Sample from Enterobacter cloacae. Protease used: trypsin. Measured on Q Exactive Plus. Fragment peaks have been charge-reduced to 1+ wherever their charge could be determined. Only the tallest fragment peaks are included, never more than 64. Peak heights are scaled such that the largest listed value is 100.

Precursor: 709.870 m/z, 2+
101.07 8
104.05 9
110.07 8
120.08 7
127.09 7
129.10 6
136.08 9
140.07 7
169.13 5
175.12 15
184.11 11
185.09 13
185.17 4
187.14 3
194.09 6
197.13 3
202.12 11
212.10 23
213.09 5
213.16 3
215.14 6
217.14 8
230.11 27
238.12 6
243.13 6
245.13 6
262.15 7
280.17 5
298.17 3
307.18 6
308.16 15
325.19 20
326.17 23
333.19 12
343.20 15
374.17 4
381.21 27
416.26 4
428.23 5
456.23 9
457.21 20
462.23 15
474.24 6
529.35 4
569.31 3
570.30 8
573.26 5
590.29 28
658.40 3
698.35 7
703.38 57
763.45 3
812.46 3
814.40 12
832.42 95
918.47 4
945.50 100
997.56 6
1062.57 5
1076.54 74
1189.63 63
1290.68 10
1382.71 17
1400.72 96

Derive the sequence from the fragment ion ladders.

Precursor m/z 709.870 at 2+ works out to 1417.725 Da neutral mass.

We read the y series from the C-terminus, starting from water plus a proton (19.018):
y1 175.12: +156.10 = R
y2 262.15: +87.03 = S
y3 333.19: +71.04 = A
y4 462.23: +129.04 = E
y5 590.29: +128.06 = Q
y6 703.38: +113.09 = L/I
y7 832.42: +129.04 = E
y8 945.50: +113.08 = L/I
y9 1076.54: +131.04 = M
y10 1189.63: +113.09 = L/I
y11 1290.68: +101.05 = T
Step from the last y ion to MH+: 128.05 = Q

b ions, from the N-terminus, starting at a proton (1.007):
b2 230.11: +229.10 = perhaps Q + T (order unknown)
b3 343.20: +113.09 = L/I
b4 474.24: +131.04 = M

The peptide in the match is QTLMLELQEASR, at 1417.724 Da by calculation. Caveat: nothing in these steps tells L from I.

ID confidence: 99%
Fragment assignments: a1 at 101.07; immonium M at 104.05; y1 at 175.12; internal-TL-CO at 187.14; internal-TL-H2O at 197.13; a2 at 202.12; b2-H2O at 212.10; b2-NH3 at 213.09; internal-TL at 215.14; internal-LM-CO at 217.14; b2 at 230.11; internal-LE at 243.13; internal-LM at 245.13; y2 at 262.15; b3-H2O at 325.19; b3-NH3 at 326.17; y3 at 333.19; b3 at 343.20; internal-MLE at 374.17; b4-H2O at 456.23; b4-NH3 at 457.21; y4 at 462.23; b4 at 474.24; b5-H2O at 569.31; b5-NH3 at 570.30; y5-NH3 at 573.26; y5 at 590.29; y6 at 703.38; y7-H2O at 814.40; y7 at 832.42; y8 at 945.50; y9 at 1076.54; y10 at 1189.63; y11 at 1290.68